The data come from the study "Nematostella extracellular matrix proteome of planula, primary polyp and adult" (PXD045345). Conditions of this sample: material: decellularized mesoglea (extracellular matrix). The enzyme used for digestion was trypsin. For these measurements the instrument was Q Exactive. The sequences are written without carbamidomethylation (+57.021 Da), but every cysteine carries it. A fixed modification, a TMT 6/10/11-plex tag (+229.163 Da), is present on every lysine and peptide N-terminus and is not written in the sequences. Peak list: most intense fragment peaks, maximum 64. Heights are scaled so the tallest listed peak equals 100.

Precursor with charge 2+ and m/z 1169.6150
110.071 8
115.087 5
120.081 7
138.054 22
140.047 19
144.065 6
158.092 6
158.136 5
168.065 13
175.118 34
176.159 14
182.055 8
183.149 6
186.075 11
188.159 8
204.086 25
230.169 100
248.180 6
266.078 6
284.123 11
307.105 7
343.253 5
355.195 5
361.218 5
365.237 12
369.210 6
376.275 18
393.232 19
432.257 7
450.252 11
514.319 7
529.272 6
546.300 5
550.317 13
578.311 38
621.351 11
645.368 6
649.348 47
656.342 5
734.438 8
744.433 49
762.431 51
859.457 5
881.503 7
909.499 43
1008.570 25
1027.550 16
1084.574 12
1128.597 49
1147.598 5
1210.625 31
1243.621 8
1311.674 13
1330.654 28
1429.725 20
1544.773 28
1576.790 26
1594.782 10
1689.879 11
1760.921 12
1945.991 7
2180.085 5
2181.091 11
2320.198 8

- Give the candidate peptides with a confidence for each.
  YGQALFVSDTPADVVNASVR (very high, 99%)

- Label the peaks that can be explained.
  230.169 cleaved tag, 762.431 b5, 744.433 y7, 1128.597 y11, 649.348 b4, 909.499 b6, 578.311 b3, 175.118 y1, 1210.625 b9, 1330.654 y13, 1576.790 y15, 1008.570 b7, 1429.725 y14, 393.232 b1, 1027.550 y10, 1311.674 b10, 550.317 a3, 1760.921 y17, 365.237 a1, 621.351 a4, 1689.879 y16, 284.123 int PAD, 450.252 b2, 1594.782 b13, 1243.621 y12, 734.438 a5, 1945.991 y19, 881.503 a6, 120.081 imm F, 432.257 y4, 529.272 y5-17, 158.092 y1-17, 645.368 y6, 361.218 y3, 546.300 y5, 859.457 y8

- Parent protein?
  SCP domain-containing protein (NEMVEDRAFT_v1g110661, A7SA39), residues 44 to 63.

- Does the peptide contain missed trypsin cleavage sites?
  Missed sites: 0.

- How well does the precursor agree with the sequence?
  A theoretical m/z of 1169.6157 puts the error at -0.6 ppm.

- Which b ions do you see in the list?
  b1, b2, b3, b4, b5, b6, b7, b9, b10 and b13.